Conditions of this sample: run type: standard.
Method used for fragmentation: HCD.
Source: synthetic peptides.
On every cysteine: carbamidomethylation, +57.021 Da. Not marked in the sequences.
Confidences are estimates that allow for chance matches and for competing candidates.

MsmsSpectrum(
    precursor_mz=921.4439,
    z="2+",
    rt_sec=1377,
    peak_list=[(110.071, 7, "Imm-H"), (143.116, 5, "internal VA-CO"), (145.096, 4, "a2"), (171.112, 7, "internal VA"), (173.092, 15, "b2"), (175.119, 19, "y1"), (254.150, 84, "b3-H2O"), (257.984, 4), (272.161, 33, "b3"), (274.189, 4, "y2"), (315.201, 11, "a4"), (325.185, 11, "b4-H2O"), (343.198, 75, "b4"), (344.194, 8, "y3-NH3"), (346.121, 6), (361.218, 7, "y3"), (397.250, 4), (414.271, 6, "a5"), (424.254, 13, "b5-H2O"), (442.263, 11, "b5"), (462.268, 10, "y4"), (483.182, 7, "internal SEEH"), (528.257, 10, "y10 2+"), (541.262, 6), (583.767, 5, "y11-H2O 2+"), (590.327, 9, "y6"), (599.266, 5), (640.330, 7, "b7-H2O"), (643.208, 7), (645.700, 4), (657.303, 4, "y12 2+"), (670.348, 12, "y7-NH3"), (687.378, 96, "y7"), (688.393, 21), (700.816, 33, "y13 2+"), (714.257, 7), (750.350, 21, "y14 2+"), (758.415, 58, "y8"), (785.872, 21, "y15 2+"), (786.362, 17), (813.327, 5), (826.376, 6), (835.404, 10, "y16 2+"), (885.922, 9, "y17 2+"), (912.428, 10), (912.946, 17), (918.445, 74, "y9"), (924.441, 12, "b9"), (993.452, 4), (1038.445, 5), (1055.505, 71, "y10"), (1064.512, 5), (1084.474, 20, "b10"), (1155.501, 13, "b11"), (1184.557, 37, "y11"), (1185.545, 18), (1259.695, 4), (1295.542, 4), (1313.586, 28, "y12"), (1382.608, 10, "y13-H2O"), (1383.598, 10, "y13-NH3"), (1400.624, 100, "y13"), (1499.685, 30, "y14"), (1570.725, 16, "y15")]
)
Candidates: {"ATVAVSEEHCAPGATSVR": 0.99}
Modifications: only the fixed ones
Share of listed intensity explained: 87%
Bonds covered: 16 of 17